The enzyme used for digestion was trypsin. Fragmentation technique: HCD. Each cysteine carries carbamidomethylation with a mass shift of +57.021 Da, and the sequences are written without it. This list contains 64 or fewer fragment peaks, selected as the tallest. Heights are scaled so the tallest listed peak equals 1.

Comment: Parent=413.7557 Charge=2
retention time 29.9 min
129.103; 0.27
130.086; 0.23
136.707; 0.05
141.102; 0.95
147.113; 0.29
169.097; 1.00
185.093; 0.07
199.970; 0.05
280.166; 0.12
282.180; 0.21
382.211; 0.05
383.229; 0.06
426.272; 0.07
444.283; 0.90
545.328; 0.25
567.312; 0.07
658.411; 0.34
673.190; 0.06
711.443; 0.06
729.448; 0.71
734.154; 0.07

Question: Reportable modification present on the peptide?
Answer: None.

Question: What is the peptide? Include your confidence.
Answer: PALTPSIK (confident, 99%)

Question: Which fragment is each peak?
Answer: b2 (169.097); a2 (141.102); y4 (444.283); y7 (729.448); y6 (658.411); y1 (147.113); y1-H2O (129.103); y5 (545.328); y1-NH3 (130.086); b3 (282.180); internal PS (185.093); b6 (567.312); y4-H2O (426.272); y7-H2O (711.443); b4 (383.229)